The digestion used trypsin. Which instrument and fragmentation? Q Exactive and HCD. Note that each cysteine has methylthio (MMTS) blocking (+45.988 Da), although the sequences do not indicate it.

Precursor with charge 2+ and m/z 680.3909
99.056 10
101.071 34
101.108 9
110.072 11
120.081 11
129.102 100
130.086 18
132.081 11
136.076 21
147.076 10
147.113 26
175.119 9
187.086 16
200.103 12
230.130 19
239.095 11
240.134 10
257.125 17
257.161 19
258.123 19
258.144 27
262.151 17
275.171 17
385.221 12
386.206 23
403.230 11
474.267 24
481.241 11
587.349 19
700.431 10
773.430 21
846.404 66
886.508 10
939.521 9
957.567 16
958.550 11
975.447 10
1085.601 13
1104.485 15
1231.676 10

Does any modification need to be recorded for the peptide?
None to report.

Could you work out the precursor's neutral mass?
Subtract 1.00728 from the m/z and multiply the result by 2: 1358.767 Da.

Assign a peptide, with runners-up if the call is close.
* KFQQQILAQQK (0.99)

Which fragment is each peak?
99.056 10 ?
101.071 34 imm(Q)
101.108 9 a1
110.072 11 ?
120.081 11 imm(F)
129.102 100 y1-H2O
130.086 18 y1-NH3
132.081 11 ?
136.076 21 ?
147.076 10 ?
147.113 26 y1
175.119 9 ?
187.086 16 ?
200.103 12 ?
230.130 19 ?
239.095 11 ?
240.134 10 ?
257.125 17 ?
257.161 19 y2-H2O
258.123 19 ?
258.144 27 y2-NH3
262.151 17 ?
275.171 17 y2
385.221 12 y3-H2O
386.206 23 y3-NH3
403.230 11 y3
474.267 24 y4
481.241 11 ?
587.349 19 y5
700.431 10 y6
773.430 21 b6
846.404 66 ?
886.508 10 b7
939.521 9 y8-NH3
957.567 16 b8
958.550 11 ?
975.447 10 ?
1085.601 13 b9
1104.485 15 ?
1231.676 10 y10

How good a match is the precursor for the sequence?
Theoretical m/z 680.3908; mass error +0.2 ppm.

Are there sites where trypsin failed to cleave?
1, on the C-terminal side of K1.

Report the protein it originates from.
Serine/threonine-protein kinase TAO3 (TAOK3, Q9H2K8), residues 532 to 542.